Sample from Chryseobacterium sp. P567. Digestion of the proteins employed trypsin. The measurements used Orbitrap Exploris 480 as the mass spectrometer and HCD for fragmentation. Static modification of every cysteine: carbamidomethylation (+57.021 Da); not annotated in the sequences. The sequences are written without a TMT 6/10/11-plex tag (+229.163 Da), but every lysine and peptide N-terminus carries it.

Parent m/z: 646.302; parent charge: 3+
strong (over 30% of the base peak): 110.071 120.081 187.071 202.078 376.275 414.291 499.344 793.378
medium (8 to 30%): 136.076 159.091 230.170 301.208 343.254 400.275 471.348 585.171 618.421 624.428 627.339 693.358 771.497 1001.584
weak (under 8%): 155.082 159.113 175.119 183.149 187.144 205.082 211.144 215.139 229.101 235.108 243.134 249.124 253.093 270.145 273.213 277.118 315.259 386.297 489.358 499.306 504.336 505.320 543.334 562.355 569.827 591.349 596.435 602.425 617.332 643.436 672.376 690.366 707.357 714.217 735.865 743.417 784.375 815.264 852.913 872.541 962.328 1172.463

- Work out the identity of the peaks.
  205.082 y2
301.208 b1
414.291 b2
624.428 b4
771.497 b5
872.541 b6
1001.584 b7
569.827 b8++
627.339 b9++
707.357 b10++
735.865 b11++
793.378 b12++
187.071 y2-H2O
784.375 b12-H2O++
273.213 a1
386.297 a2
596.435 a4
183.149 int. LP-CO
211.144 int. LP
249.124 int. FT
253.093 int. HD
277.118 int. FE
110.071 immonium H
120.081 immonium F
230.170 intact tag

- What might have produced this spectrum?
  ALPLFTEHDCGDFEG
ID confidence: 0.99

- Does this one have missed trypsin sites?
  No missed cleavages.

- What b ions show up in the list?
  b1, b2, b4, b5, b6, b7, b8, b9, b10, b11 and b12.

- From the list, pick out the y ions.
  y2.